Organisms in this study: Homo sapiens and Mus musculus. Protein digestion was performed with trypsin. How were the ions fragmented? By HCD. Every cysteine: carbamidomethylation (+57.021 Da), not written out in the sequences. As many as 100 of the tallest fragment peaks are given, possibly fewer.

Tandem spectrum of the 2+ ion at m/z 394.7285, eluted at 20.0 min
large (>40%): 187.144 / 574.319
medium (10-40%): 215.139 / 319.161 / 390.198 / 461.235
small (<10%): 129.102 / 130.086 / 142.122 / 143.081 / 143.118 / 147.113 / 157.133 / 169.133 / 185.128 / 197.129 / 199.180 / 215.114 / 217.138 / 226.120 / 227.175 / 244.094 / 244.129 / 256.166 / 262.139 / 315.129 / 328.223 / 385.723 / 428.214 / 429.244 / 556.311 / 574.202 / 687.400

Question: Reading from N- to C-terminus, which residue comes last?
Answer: The residue is lysine (K).

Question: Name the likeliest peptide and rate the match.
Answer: TLLAAGDK
Posterior probability: 0.99

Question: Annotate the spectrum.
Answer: y1 +K (147.113), y2 +D (262.139), y3 +G (319.161), y4 +A (390.198), y5 +A (461.235), y6 +L (574.319), y7 +L (687.400), b2 +TL (215.139), b3 +L (328.223), y1-H2O (129.102), y1-NH3 (130.086), y2-H2O (244.129), y6-H2O (556.311), b2-H2O (197.129), a2 (187.144), prec-H2O 2+ (385.723), AA internal (143.081), LA-CO internal (157.133), LA internal (185.128), LL-CO internal (199.180), LL internal (227.175), AGD internal (244.094), LAA internal (256.166), AAGD internal (315.129)

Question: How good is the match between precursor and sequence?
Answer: Using the theoretical m/z of 394.7293, one obtains an error of -1.9 ppm.

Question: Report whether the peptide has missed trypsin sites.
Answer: There are none.

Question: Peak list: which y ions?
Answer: y1, y2, y3, y4, y5, y6 and y7.

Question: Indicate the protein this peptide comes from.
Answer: Parvalbumin alpha (Pvalb, P32848, Mus musculus), residues 85 to 92.